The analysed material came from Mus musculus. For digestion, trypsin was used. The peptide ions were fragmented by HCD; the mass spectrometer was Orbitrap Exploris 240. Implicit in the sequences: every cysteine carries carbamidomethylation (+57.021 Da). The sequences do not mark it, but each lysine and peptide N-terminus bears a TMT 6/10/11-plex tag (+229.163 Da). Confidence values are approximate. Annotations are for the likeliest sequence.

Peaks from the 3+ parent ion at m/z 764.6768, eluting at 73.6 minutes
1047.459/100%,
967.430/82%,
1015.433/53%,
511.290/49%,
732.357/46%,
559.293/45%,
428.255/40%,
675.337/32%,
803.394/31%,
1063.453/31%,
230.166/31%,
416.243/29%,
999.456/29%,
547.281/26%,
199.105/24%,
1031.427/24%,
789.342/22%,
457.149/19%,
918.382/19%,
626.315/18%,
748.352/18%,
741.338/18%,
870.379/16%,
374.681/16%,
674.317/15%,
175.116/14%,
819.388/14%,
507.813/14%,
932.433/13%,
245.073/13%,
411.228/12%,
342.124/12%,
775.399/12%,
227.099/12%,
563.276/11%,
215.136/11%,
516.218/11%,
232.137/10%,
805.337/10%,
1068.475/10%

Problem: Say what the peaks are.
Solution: y1 = 175.116; y2 = 232.137; y4 = 428.255; y5 = 559.293; y6 = 674.317; y7 = 789.342; y8 = 918.382; y9 = 1015.433; b1 = 416.243; b2 = 563.276; b4 = 748.352; b5 = 819.388; b7 = 1063.453; y4-NH3 = 411.228; b7-CH4SO = 999.456; internal PED = 342.124; internal PEDD = 457.149; tag ion = 230.166

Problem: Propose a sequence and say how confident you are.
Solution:
1. WM[Oxidation]QGAEDLTPEDDMPVGR | 0.90

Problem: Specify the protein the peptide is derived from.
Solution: Receptor-type tyrosine-protein phosphatase S (Ptprs, B0V2N1), residues 265 to 282.

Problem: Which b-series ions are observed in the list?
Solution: b1, b2, b4, b5 and b7.

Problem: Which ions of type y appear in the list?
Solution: y1, y2, y4, y5, y6, y7, y8 and y9.

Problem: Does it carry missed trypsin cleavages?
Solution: Count: 0.